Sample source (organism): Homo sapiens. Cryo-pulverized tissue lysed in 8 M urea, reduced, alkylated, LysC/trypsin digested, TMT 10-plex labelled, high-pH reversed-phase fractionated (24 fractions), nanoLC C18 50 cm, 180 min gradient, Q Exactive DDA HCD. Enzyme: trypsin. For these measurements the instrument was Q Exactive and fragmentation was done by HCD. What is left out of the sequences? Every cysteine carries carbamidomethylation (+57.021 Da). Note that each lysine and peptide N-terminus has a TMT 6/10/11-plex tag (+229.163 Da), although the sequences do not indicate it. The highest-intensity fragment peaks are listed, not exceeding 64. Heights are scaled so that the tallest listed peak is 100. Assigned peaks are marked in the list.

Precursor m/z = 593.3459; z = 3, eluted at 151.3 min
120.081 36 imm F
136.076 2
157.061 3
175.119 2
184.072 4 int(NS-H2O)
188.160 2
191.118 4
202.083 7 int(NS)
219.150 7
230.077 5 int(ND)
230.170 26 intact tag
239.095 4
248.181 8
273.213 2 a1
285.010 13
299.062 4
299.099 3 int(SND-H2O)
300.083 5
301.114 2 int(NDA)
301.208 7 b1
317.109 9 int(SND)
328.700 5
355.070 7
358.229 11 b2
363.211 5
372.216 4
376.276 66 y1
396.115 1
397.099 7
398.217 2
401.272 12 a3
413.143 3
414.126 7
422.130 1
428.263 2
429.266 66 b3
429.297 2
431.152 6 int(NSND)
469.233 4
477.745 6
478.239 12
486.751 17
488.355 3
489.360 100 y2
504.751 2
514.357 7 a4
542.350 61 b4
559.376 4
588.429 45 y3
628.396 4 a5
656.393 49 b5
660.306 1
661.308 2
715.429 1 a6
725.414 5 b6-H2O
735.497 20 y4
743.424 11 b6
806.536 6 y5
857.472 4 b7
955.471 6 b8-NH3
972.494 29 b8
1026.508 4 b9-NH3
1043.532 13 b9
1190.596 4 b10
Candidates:
* AGALNSNDAFVLK [99%]
Elemental formula: C74[13C]8H134N18[15N]2O23 | Explained intensity: 81% | Cleavages seen: 12 of 12 | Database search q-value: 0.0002 | Precursor neutral mass: 1777.016 Da